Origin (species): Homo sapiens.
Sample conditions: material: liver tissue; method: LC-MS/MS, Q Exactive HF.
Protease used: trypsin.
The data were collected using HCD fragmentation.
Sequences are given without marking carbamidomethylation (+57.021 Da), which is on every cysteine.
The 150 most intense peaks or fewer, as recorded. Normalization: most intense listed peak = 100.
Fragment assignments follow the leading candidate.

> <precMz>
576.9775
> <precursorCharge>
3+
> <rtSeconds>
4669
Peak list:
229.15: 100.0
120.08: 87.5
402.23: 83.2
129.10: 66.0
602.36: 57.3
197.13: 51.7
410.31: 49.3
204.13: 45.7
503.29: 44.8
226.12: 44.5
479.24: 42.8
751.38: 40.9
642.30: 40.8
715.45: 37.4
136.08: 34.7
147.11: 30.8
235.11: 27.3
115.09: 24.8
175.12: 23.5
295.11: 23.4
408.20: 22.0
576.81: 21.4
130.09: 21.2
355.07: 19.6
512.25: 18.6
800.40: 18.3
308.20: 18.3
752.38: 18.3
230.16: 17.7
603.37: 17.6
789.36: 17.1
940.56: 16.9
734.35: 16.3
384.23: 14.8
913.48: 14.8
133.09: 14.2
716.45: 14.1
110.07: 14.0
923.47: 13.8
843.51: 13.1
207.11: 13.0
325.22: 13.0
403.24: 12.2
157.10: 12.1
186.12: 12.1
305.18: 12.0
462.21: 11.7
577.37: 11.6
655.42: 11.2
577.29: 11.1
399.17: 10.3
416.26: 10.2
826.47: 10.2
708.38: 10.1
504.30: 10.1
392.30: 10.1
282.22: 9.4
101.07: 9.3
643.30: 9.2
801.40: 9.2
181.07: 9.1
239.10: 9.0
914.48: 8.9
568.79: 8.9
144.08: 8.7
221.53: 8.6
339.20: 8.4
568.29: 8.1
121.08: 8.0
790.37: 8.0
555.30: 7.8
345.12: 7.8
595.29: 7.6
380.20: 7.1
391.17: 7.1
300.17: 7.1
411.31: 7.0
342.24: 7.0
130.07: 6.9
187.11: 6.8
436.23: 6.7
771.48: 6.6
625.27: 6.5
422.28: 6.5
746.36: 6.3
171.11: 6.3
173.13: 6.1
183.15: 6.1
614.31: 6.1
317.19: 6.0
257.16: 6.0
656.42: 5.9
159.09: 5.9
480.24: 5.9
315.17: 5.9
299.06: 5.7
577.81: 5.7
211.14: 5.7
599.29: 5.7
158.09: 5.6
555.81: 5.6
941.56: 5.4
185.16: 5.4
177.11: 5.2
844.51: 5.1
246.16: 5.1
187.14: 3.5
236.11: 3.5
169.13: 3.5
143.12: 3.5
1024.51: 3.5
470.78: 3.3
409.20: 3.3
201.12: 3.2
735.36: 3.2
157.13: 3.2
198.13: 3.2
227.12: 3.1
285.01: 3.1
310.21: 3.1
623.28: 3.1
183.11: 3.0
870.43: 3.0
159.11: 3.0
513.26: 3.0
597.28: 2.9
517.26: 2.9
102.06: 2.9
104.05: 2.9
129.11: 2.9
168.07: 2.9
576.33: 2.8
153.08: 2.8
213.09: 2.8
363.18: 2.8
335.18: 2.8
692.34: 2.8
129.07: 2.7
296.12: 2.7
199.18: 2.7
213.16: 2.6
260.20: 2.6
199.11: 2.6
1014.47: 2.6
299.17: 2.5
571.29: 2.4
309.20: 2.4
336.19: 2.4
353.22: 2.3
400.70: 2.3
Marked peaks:
175.12 → y1
246.16 → y2
317.19 → y3
416.26 → y4
503.29 → y5
602.36 → y6
715.45 → y7
843.51 → y8
940.56 → y9
470.78 → y9++
181.07 → b1
295.11 → b2
408.20 → b3
479.24 → b4
642.30 → b5
789.36 → b6
1014.47 → b8
158.09 → y1-NH3
300.17 → y3-NH3
826.47 → y8-NH3
391.17 → b3-NH3
462.21 → b4-NH3
625.27 → b5-NH3
153.08 → a1
380.20 → a3
614.31 → a5
299.17 → NIA internal
339.20 → PQI internal
101.07 → imm(Q)
110.07 → imm(H)
120.08 → imm(F)
129.11 → imm(R)
136.08 → imm(Y)
121.08 → imm(F) M+1
296.12 → b2 M+1
409.20 → b3 M+1
480.24 → b4 M+1
504.30 → y5 M+1
603.37 → y6 M+1
643.30 → b5 M+1
716.45 → y7 M+1
790.37 → b6 M+1
844.51 → y8 M+1
941.56 → y9 M+1
Leading candidate: [Carbamyl]-HNIAYFPQIVSVAAR - almost certain
Chemical formula: C79H121N23O21 | Calculated mass: 1727.9107 Da | Precursor mass error: -0.0 ppm | Share of listed intensity explained: 35% | Protein: Isochorismatase domain-containing protein 2 (ISOC2, Q96AB3) | Residues: 29-43 | Neutral mass: 1727.911 Da | Order not fixed by the main ion series: none